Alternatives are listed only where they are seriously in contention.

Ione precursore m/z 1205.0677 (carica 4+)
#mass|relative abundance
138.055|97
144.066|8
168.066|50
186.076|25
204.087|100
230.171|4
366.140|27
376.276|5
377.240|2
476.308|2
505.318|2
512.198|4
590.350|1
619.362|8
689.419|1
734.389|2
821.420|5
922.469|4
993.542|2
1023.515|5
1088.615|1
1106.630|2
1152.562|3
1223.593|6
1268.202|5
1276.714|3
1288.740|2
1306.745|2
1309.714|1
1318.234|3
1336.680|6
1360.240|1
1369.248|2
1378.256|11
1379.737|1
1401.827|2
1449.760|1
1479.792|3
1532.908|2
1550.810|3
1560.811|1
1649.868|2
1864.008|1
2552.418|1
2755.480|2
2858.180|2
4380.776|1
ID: (tmt)-FVNVTIVTILAETTSDNEK(tmt) plus an N-glycan near 2264 Da; its composition is open, taking the precursor as the M+1 isotope peak 0.90
Precursor neutral mass: 4816.242 Da
Peak annotations: [(138.06, "HexNAc fragment oxonium"), (144.07, "HexNAc fragment oxonium"), (168.07, "HexNAc-2H2O oxonium"), (186.08, "HexNAc-H2O oxonium"), (204.09, "HexNAc oxonium"), (230.17, "cleaved tag"), (366.14, "HexHexNAc oxonium"), (376.28, "y1"), (377.24, "b1"), (476.31, "b2"), (505.32, "y2"), (512.20, "HexHexNAcFuc oxonium"), (590.35, "b3"), (619.36, "y3"), (689.42, "b4"), (734.39, "y4"), (821.42, "y5"), (922.47, "y6"), (1023.52, "y7"), (1152.56, "y8"), (1223.59, "y9"), (1276.71, "Y0^2+"), (1336.68, "y10"), (1378.26, "Y1^2+"), (1449.76, "y11"), (1479.79, "Y2^2+"), (1550.81, "y12"), (1560.81, "Y3^2+"), (1649.87, "y13"), (1864.01, "y15"), (2552.42, "Y0"), (2755.48, "Y1")]

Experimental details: This one is from Homo sapiens. Conditions of this sample: material: lung tissue; clinical group: never-smoker lung adenocarcinoma without EGFR or ALK alteration; extract: tryptic peptides, high-pH reversed-phase fraction, global proteome; fraction: 8. The sample was digested using trypsin. MS instrument: Q Exactive | fragmentation: HCD.